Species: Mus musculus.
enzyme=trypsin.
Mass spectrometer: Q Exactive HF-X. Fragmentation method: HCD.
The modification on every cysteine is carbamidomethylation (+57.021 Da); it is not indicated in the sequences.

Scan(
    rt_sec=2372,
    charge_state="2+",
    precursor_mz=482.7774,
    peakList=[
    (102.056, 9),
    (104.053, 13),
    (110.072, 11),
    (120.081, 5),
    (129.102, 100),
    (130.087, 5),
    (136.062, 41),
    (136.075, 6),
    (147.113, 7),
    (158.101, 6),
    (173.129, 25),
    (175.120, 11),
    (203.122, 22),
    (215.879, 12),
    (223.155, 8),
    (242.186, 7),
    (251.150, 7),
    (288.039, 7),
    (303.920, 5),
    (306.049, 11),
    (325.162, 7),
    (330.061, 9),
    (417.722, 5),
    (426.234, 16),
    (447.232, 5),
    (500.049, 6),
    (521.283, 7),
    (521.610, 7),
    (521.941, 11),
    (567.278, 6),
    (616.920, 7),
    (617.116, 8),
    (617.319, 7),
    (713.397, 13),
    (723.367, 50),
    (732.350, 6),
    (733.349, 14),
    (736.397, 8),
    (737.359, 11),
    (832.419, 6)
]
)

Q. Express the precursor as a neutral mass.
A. Neutral mass = 2 × (m/z − 1.00728) = 963.540 Da.

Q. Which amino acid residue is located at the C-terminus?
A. Lysine [K].

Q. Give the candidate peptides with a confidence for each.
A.
  LKGVGESFK | near certain

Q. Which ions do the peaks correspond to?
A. Imm-E = 102.056; Imm-F = 120.081; y1-H2O = 129.102; y1-NH3 = 130.087; y1 = 147.113; b2 = 242.186; y6-NH3^2 = 325.162; y8-NH3^2 = 417.722; y8^2 = 426.234; y5 = 567.278; y7 = 723.367

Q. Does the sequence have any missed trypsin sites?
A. Uncut after K2; total 1.

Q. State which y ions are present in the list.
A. y1, y5, y7 and y8.

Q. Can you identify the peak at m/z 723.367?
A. Peak at m/z 723.367, assigned y7: the last 7 residues (GVGESFK), charge 1+.

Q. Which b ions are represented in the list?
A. b2.